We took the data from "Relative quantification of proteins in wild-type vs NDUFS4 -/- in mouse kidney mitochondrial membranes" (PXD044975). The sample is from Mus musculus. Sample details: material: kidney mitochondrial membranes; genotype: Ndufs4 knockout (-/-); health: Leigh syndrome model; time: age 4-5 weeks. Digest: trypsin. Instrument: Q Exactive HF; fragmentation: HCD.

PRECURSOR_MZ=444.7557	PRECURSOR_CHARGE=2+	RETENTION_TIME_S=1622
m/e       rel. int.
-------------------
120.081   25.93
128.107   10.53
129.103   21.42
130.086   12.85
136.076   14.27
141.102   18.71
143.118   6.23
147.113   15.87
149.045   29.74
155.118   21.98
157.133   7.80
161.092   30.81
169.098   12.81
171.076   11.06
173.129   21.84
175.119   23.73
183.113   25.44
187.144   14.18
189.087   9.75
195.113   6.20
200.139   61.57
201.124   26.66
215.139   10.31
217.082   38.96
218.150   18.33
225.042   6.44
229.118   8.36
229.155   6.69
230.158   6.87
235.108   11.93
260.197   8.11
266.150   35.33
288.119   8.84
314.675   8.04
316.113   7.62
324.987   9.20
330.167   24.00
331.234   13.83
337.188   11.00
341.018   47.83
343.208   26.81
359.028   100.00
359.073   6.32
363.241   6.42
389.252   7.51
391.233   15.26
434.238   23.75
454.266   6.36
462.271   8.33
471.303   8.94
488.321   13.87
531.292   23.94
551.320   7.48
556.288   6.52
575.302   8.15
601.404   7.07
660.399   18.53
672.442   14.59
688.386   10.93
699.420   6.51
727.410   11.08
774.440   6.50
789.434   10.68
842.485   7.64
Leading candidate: VTLDEAIK 90%
Mods: none
Monoisotopic mass: 887.4964 Da
Precursor error: +0.5 ppm
Intensity explained: 16%
Cleavages seen: 6 of 7
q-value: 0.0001
From protein: V-type proton ATPase subunit D (Atp6v1d, P57746)
Residues: 156-163
Taxon: Mus musculus
Neutral mass: 887.497 Da
Cleavage: one end was not made by the enzyme
Residues the ladder does not order: D4-E5
What each peak is: 129.10 y1-H2O | 130.09 y1-NH3 | 147.11 y1 | 173.13 a2 | 183.11 b2-H2O | 201.12 b2 | 260.20 y2 | 331.23 y3 | 575.30 y5 | 688.39 y6 | 789.43 y7